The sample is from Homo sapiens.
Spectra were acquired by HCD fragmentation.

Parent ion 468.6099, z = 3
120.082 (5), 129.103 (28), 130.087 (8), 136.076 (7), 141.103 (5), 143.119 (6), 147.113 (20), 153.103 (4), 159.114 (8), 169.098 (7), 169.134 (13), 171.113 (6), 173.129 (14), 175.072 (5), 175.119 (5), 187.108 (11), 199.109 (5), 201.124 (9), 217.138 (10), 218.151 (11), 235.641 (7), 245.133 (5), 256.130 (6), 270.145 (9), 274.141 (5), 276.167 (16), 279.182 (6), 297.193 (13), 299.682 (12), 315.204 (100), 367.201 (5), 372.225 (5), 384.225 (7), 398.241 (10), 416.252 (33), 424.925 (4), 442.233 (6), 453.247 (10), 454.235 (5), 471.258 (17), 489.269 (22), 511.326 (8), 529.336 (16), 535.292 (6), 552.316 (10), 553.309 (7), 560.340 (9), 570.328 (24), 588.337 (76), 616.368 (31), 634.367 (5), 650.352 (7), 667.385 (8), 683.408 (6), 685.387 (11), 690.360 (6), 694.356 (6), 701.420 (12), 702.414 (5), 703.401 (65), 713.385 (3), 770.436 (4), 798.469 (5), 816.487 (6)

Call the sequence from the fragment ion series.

Precursor neutral mass is 1402.808 Da (m/z 468.6099, charge state 3+).

y series read C-terminus first; origin at water plus a proton (19.018):
y1 147.113: +128.095 = K
y2 218.151: +71.038 = A
y4 416.252: +198.101 = tentatively P + T, order unknown
y5 529.336: +113.084 = L/I
y6 616.368: +87.032 = S
y7 703.401: +87.033 = S
y8 816.487: +113.086 = L/I
Delta (MH+ - last y): 587.33 = an unread stretch

For the b series, read from the N-terminus and start from a proton (1.007):
b? 315.204: +314.197 = an unread stretch
b? 489.269: +174.065 = maybe S + S
b? 588.337: +99.068 = V
b? 701.420: +113.083 = L/I

Combined: {314.197}{174.065}VLSSL{198.101}AK. These steps give only the mass of each gap. I and L are not distinguished.

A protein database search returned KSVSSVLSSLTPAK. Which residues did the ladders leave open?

314.197 Da is KSV, whose residues add up to 314.195.
174.065 Da is SS, whose residues add up to 174.064.
198.101 Da is TP, whose residues add up to 198.100.
The peptide's calculated mass is 1402.803 Da.

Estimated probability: 99%
Explained peaks: y1 147.113 | y2 218.151 | y4 416.252 | y5 529.336 | y6 616.368 | y7 703.401 | y8 816.487 | b3 315.204 | b5 489.269 | b6 588.337 | b7 701.420 | y1-18 129.103 | y1-17 130.087 | y2-17 201.124 | y4-18 398.241 | y5-18 511.326 | y6-18(2+) 299.682 | y7-18 685.387 | y8-18 798.469 | b2-17 199.109 | b3-18 297.193 | b4-18 384.225 | b5-18 471.258 | b6-18 570.328 | b7-18 683.408 | b8-18 770.436 | a6 560.340 | prec(2+) 702.414 | internal PA-28 141.103 | internal SV-28 159.114 | internal PA 169.098 | internal SS 175.072 | internal SV 187.108 | internal SVS-18 256.130 | internal TPA 270.145 | internal SVS 274.141